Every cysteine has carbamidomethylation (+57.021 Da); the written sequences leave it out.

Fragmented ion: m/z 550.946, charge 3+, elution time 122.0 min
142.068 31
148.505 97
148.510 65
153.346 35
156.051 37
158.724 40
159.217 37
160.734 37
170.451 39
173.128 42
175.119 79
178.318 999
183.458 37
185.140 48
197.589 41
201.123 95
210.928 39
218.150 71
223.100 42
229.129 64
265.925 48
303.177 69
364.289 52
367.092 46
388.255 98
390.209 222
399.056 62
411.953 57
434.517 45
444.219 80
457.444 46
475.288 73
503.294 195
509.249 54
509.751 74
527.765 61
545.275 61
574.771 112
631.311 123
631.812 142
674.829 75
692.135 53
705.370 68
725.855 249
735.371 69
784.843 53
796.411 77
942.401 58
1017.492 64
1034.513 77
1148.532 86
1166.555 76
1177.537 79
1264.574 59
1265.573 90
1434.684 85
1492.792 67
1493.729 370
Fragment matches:
175.12 → y1 +R
303.18 → y2 +Q
390.21 → y3 +S
503.29 → y4 +L
705.37 → y6 +AM
725.86 → y13²⁺
1177.54 → z10
1264.57 → z11 +S
1434.68 → z13 +LG
201.12 → b2 +TV
1017.49 → b10
1148.53 → b11 +M
218.15 → c2 +TV
388.26 → c4 +LG
475.29 → c5 +S
735.37 → c7 +ME
1034.51 → c10 +LDA
1493.73 → c14
173.13 → a2
1265.57 → z11 13C
Candidates:
- TVLGSMELDAMLSQR | 99%
Observed mass: 1649.816 Da

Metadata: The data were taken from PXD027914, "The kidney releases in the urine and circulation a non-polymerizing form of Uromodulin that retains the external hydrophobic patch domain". Conditions of this sample: organism: Homo sapiens; method: Orbitrap Fusion Lumos, trypsin digest, EThcD. Digestion enzyme: trypsin. MS/MS fragmentation: EThcD.